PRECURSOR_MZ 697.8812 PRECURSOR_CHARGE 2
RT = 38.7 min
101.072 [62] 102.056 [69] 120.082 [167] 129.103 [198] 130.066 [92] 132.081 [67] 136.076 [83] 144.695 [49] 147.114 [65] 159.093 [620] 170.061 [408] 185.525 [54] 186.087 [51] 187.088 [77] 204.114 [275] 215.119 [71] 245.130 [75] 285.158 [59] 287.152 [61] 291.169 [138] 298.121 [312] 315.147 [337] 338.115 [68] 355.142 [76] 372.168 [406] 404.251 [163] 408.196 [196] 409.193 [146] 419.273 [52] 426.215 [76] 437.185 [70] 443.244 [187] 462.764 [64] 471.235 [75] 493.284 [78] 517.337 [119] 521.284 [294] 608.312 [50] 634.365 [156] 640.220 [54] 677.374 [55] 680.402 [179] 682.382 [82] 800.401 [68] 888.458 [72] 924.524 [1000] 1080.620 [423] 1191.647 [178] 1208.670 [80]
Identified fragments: 147.114 y1 +K | 291.169 y3 +SG | 404.251 y4 +I | 517.337 y5 +L | 680.402 y6 +Y | 924.524 y8 +PF | 462.764 y8++ | 1080.620 y10 +GV | 1208.670 y11 +Q | 315.147 b2 +WQ | 372.168 b3 +G | 471.235 b4 +V | 129.103 y1-H2O | 1191.647 y11-NH3 | 298.121 b2-NH3 | 355.142 b3-NH3 | 287.152 a2 | 443.244 a4 | 186.087 int(QG) | 245.130 int(PF) | 285.158 int(QGV) | 408.196 int(PFY) | 634.365 int(PFYLI) | 101.072 Imm-Q | 120.082 Imm-F | 136.076 Imm-Y | 159.093 Imm-W
Candidate: WQGVPFYLISGK, 0.99
Mods: none
Formula: C69H99N15O16
Mass error: +6.0 ppm
Matched intensity: 70%
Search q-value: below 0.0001
Source protein: Glucose-6-phosphate 1-dehydrogenase (zwf, A0A4P6HU13)
Residues: 360-371
Neutral mass: 1393.748 Da
Order taken from the database: P5-F6, S10-G11

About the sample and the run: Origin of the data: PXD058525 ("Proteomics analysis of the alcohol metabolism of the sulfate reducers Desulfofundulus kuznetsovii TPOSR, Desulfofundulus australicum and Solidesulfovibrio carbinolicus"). Recorded for this sample: material: cells; genotype: wild type; treatment: electron donor: ethanol; dose: 20 mM; medium: sulfate basal medium with cobalt and vitamin B12; time: mid-exponential phase. Protease: trypsin. Acquisition: HCD on Orbitrap Exploris 480.